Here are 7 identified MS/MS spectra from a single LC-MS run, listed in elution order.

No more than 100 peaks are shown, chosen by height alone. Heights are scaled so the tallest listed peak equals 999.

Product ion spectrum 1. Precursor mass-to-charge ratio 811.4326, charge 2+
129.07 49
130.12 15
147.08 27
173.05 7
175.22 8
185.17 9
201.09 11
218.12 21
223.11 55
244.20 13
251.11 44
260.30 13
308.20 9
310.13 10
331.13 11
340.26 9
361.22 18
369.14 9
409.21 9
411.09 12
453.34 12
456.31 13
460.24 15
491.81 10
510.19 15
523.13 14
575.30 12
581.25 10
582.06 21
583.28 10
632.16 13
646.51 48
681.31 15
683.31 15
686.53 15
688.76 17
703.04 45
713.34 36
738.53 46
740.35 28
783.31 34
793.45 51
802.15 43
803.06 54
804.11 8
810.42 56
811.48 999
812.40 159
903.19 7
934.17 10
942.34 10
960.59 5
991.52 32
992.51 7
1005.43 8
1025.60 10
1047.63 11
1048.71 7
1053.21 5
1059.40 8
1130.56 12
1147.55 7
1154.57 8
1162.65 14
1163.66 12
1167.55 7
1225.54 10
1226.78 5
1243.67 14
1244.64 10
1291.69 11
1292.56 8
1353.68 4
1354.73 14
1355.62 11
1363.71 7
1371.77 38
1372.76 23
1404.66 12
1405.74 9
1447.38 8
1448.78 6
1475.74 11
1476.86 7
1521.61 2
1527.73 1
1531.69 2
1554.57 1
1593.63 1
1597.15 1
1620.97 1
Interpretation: HIQLAVRNDDELAK (90%)
Precursor neutral mass: 1620.851 Da
Ions assigned:
mz,ion
147.08,y1 +K
218.12,y2 +A
331.13,y3 +L
460.24,y4 +E
575.30,y5 +D
960.59,y8 +RND
1059.40,y9 +V
1130.56,y10 +A
1243.67,y11 +L
1371.77,y12 +Q
686.53,y12++
251.11,b2 +HI
1047.63,b9
1162.65,b10 +D
582.06,b10++
1291.69,b11 +E
646.51,b11++
1404.66,b12 +L
703.04,b12++
1475.74,b13 +A
738.53,b13++
129.07,y1-H2O
201.09,y2-NH3
942.34,y8-H2O
1225.54,y11-H2O
1353.68,y12-H2O
1354.73,y12-NH3
361.22,b3-H2O
223.11,a2
802.15,parent-H2O++
1048.71,b9 13C
1163.66,b10 13C
1244.64,y11 13C
1292.56,b11 13C
1355.62,y12-NH3 13C
1372.76,y12 13C
1405.74,b12 13C
1476.86,b13 13C

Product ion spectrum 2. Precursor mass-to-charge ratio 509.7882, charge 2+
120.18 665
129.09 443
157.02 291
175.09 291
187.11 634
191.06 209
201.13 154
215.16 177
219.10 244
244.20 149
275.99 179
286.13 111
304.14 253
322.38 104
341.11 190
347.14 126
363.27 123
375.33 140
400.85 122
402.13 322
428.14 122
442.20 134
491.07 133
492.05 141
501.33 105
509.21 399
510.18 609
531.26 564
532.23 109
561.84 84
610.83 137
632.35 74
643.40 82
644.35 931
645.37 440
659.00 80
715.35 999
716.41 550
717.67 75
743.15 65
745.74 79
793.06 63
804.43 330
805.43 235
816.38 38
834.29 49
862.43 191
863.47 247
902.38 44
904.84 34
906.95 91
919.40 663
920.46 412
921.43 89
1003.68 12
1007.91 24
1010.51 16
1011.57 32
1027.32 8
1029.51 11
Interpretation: VGFALENIR (99%)
Precursor neutral mass: 1017.562 Da
Ions assigned:
mz,ion
175.09,y1 +R
402.13,y3 +NI
531.26,y4 +E
644.35,y5 +L
715.35,y6 +A
862.43,y7 +F
919.40,y8 +G
157.02,b2 +VG
304.14,b3 +F
902.38,y8-NH3
286.13,b3-H2O
129.09,a2
275.99,a3
347.14,a4
816.38,a8
120.18,imm(F)
532.23,y4 13C
645.37,y5 13C
716.41,y6 13C
920.46,y8 13C

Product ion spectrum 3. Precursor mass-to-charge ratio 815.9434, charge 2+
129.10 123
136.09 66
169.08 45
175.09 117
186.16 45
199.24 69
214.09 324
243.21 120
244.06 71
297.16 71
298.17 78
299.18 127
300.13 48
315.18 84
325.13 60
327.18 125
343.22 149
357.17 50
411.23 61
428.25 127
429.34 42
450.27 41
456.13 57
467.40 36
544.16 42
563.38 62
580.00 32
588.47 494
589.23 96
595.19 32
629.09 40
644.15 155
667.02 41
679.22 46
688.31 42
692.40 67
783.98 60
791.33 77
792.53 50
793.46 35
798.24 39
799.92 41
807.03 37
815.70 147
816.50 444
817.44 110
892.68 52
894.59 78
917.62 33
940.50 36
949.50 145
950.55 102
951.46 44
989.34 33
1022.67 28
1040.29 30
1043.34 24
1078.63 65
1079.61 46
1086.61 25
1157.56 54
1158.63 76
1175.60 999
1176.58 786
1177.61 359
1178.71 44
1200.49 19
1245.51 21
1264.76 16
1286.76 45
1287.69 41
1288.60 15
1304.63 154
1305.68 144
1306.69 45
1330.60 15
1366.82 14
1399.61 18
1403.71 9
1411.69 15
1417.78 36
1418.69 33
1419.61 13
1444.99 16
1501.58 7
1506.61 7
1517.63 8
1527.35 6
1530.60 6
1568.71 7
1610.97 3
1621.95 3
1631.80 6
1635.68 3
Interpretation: GGVLEPEGTVEIKFR (99%)
Precursor neutral mass: 1629.872 Da
Ions assigned:
mz,ion
175.09,y1 +R
450.27,y3 +KF
563.38,y4 +I
692.40,y5 +E
791.33,y6 +V
949.50,y8 +GT
1078.63,y9 +E
1175.60,y10 +P
588.47,y10++
1304.63,y11 +E
1417.78,y12 +L
214.09,b3 +GGV
327.18,b4 +L
456.13,b5 +E
1157.56,y10-H2O
1158.63,y10-NH3
1286.76,y11-H2O
186.16,a3
299.18,a4
428.25,a5
807.03,parent-H2O++
792.53,y6 13C
950.55,y8 13C
1079.61,y9 13C
1176.58,y10 13C
1305.68,y11 13C
1418.69,y12 13C

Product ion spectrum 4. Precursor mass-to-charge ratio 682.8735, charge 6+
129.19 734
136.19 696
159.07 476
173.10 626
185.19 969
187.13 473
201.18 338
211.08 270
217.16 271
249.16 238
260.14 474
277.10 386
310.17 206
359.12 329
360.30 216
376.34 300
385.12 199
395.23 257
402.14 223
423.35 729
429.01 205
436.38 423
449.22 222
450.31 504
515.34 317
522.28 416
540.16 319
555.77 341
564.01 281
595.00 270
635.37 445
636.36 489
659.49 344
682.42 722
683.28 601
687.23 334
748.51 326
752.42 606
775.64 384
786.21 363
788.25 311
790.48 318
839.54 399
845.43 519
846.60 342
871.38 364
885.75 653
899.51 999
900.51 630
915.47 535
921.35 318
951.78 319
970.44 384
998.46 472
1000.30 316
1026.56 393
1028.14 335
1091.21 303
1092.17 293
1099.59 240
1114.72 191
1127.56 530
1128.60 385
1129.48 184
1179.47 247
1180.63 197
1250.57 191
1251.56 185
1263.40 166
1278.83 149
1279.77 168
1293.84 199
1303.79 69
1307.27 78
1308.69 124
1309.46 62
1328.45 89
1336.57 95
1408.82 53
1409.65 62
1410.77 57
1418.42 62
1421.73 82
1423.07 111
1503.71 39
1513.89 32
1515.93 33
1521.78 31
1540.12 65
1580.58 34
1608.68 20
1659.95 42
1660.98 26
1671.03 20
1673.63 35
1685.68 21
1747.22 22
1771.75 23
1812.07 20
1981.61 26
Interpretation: VIDRPGNFVEPTIMTGLAHDSAIVHKETFAPILYVIK (90%)
Precursor neutral mass: 4091.197 Da
Ions assigned:
mz,ion
260.14,y2 +IK
359.12,y3 +V
522.28,y4 +Y
635.37,y5 +L
748.51,y6 +I
845.43,y7 +P
423.35,y7++
1293.84,y11
1091.21,y19++
752.42,b7
899.51,b8 +F
450.31,b8++
998.46,b9 +V
1127.56,b10 +E
1336.57,b25++
310.17,b3-H2O
1308.69,b12-NH3
185.19,a2
1099.59,a10
1421.73,y12 or b13-NH3
136.19,imm(Y)
846.60,y7 13C
900.51,b8 13C
1128.60,b10 13C

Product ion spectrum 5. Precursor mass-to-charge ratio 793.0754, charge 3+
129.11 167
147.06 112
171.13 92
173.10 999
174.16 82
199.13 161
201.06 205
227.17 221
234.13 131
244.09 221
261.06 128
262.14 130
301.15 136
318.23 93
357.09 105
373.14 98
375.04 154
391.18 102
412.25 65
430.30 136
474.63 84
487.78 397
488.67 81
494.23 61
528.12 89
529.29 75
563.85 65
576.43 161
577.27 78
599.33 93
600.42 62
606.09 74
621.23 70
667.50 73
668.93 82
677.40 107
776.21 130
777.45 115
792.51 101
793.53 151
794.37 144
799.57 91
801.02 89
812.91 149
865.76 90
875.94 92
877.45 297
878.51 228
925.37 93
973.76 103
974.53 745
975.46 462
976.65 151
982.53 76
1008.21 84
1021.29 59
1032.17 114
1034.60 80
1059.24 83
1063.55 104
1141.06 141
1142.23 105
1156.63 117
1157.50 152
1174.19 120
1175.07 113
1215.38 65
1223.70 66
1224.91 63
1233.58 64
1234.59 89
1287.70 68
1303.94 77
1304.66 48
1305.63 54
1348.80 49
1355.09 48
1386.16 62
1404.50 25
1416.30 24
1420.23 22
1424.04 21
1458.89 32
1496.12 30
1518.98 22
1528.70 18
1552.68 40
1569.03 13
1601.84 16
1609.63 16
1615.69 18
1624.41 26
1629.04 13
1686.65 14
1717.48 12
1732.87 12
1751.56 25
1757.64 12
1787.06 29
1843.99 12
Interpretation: LLEGDSFDLQDAVPTVTTQTVK (99%)
Precursor neutral mass: 2376.204 Da
Ions assigned:
mz,ion
147.06,y1 +K
576.43,y5
677.40,y6 +T
776.21,y7 +V
974.53,y9 +PT
487.78,y9++
925.37,y17++
227.17,b2 +LL
528.12,b5 +EGD
1233.58,b11
1304.66,b12 +A
1601.84,b15 +VPT
129.11,y1-H2O
563.85,y11-H2O++
621.23,y12-H2O++
799.57,y15-H2O++
199.13,a2
877.45,y8 or b8
577.27,y5 13C
975.46,y9 13C

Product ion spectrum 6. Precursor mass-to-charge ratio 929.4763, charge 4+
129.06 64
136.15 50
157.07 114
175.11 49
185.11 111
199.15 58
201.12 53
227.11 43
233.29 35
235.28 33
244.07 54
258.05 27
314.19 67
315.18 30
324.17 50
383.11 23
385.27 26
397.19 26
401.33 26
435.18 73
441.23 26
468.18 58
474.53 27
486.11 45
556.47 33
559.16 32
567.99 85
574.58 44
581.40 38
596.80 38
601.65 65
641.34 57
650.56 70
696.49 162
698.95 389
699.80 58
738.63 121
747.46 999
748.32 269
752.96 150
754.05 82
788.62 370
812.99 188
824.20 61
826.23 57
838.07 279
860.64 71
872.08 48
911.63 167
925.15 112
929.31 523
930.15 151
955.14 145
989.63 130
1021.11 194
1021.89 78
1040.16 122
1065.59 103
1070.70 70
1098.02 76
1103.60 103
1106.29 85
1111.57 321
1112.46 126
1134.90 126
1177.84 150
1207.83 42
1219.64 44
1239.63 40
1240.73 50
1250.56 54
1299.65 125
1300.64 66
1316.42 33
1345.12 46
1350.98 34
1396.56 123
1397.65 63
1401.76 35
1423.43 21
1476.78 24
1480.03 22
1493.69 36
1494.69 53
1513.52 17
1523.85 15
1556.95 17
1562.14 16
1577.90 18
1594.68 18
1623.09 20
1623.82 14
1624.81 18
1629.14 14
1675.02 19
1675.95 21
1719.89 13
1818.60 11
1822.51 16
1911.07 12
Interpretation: ALEATIEHIRQELAVFSSPEPPPHTSTPEDFIR (99%)
Precursor neutral mass: 3713.876 Da
Ions assigned:
mz,ion
175.11,y1 +R
435.18,y3 +FI
1065.59,y9
1299.65,y11 +PH
650.56,y11++
1396.56,y12 +P
698.95,y12++
1493.69,y13 +P
747.46,y13++
1719.89,y15 +PE
1021.11,y18++ +FSS
1070.70,y19++ +V
1106.29,y20++ +A
1177.84,y31+++
185.11,b2 +AL
314.19,b3 +E
385.27,b4 +A
486.11,b5 +T
567.99,b10++
696.49,b12++ +QE
752.96,b13++ +L
788.62,b14++ +A
838.07,b15++ +V
911.63,b16++ +F
955.14,b17++ +S
1111.57,b20++ +SPE
468.18,b5-H2O
581.40,b6-H2O
989.63,b18-H2O++
157.07,a2 or y1-H2O
1134.90,y30+++ or b10
925.15,parent-H2O++++
1300.64,y11 13C
1397.65,y12 13C

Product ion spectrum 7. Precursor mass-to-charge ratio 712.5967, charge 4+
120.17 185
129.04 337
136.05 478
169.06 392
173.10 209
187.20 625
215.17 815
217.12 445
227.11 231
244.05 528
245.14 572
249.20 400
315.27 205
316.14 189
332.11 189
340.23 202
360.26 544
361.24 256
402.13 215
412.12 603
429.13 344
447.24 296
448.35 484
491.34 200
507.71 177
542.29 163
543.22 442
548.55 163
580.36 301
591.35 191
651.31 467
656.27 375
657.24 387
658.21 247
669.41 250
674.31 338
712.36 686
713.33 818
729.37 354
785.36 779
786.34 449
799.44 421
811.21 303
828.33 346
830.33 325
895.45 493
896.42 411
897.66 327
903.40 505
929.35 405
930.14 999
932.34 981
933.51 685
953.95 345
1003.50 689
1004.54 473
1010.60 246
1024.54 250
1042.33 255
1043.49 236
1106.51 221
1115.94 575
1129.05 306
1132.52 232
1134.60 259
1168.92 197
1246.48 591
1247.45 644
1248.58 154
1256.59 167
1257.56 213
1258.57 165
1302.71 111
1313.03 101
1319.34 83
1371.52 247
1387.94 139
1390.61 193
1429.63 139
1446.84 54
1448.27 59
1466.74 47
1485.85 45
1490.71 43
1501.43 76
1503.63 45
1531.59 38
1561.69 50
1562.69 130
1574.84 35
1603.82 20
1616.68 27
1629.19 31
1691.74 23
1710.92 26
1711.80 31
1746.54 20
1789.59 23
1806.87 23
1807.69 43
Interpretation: VDEFVTHTLPFDSINEAFELMHAGK (99%)
Precursor neutral mass: 2846.358 Da
Ions assigned:
mz,ion
412.12,y4
543.22,y5 +M
656.27,y6 +L
785.36,y7 +E
932.34,y8 +F
1003.50,y9 +A
1132.52,y10 +E
1246.48,y11 +N
1446.84,y13 +SI
1561.69,y14 +D
903.40,y16++ +PF
1010.60,y18++ +TL
674.31,y18+++
215.17,b2 +VD
491.34,b4 +EF
828.33,b7 +VTH
929.35,b8 +T
1042.33,b9 +L
129.04,y1-H2O
1429.63,y13-NH3
1691.74,y15-NH3
1024.54,b9-H2O
187.20,a2
120.17,imm(F)
786.34,y7 13C
933.51,y8 13C
1004.54,y9 13C

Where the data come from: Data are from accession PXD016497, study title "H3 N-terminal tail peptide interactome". This one is from Xenopus laevis. Recorded for this sample: material: egg extract; extract: biotinylated H3.3 N-terminal tail peptide pull-down, streptavidin beads. Digestion was done with trypsin. The peptide ions were fragmented by HCD; the mass spectrometer was Orbitrap Fusion. MS2 resolution: low (0.5 m/z tolerance).